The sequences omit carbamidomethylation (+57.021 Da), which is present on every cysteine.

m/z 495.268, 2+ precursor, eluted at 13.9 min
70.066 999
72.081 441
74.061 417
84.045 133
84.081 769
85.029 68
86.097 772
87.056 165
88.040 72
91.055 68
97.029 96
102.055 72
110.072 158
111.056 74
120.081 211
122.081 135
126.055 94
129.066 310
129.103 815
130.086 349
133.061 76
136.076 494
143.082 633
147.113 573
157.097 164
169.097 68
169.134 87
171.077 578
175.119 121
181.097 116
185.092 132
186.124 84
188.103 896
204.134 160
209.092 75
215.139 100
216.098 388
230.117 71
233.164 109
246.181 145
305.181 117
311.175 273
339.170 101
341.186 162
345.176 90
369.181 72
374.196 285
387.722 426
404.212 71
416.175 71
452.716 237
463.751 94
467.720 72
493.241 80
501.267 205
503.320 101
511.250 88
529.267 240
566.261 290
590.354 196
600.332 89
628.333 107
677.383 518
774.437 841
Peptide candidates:
* NTPSSSGLVK	firm
Modified residues: none
Elemental formula: C41H72N12O16
Calculated monoisotopic mass: 988.5189 Da
Backbone bonds with an ion: 6 of 9
From protein: 60S ribosomal protein L28 (PF3D7_1142500, Q8IHU0)
Precursor neutral mass: 988.521 Da
Peak identities: 70.066 imm(P); 72.081 imm(V); 74.061 imm(T); 84.081 imm(K-NH3); 86.097 imm(L/I); 87.056 a1; 129.103 y1-H2O; 130.086 y1-NH3; 147.113 y1; 157.097 PS-CO internal; 185.092 PS internal; 188.103 a2; 216.098 b2; 246.181 y2; 345.176 SSGL internal; 387.722 y8^2+; 416.175 PSSSG internal; 503.320 y5; 590.354 y6; 677.383 y7; 774.437 y8

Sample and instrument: In terms of species, the sample is from Plasmodium falciparum 3D7. Proteins were cut into peptides with trypsin. Acquired on Q Exactive HF with HCD.